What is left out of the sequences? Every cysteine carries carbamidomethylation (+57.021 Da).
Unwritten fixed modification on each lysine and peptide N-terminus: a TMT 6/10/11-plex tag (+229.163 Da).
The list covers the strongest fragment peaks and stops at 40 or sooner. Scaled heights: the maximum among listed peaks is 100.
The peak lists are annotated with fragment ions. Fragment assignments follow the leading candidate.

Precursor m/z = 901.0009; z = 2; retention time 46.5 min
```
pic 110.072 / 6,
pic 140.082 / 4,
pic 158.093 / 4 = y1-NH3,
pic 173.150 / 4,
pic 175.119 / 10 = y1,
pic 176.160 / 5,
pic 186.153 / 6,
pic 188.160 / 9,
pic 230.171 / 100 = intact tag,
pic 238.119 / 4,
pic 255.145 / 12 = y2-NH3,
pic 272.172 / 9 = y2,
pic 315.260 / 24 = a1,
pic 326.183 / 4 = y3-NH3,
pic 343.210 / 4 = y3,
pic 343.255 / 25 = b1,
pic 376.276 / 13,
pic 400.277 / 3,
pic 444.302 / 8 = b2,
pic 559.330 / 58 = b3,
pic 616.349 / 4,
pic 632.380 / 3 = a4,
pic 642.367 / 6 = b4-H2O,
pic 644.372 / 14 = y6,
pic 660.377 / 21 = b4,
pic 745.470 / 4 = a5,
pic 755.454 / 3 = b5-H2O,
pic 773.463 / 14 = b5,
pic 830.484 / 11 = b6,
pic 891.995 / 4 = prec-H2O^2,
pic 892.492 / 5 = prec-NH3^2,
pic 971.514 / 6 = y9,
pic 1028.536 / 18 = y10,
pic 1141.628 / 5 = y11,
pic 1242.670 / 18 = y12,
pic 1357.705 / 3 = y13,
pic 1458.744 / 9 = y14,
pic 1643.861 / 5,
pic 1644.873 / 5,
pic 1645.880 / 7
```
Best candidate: ITDTIGPTETSIAPR
Confidence: 99%
Also possible: nothing close
Monoisotopic mass: 1799.9832 Da; Intensity explained: 84%; Backbone bonds with an ion: 10 of 14; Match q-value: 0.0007; Protein: BMP-2-inducible protein kinase (Bmp2k, Q91Z96); Residues: 354-368; Protein's organism: Mus musculus; Measured neutral mass: 1799.987 Da; Stretches of unproven order: P7-E9, T10-I12

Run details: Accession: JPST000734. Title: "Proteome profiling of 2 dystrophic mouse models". The sample comes from Mus musculus. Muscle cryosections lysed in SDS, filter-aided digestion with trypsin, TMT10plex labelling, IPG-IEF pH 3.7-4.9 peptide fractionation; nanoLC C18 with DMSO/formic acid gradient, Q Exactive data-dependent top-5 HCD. Experimental condition: strain: C57BL/6 background; material: tibialis anterior muscle; health: mixed: healthy and Duchenne muscular dystrophy models; time: 16 weeks of age; multiplexed genotypes: wild type, mdx, mdx52 (3 mice each); fraction: IEF fraction 35. Protease for the digest: trypsin. The spectra come from Q Exactive, and fragmentation was by HCD.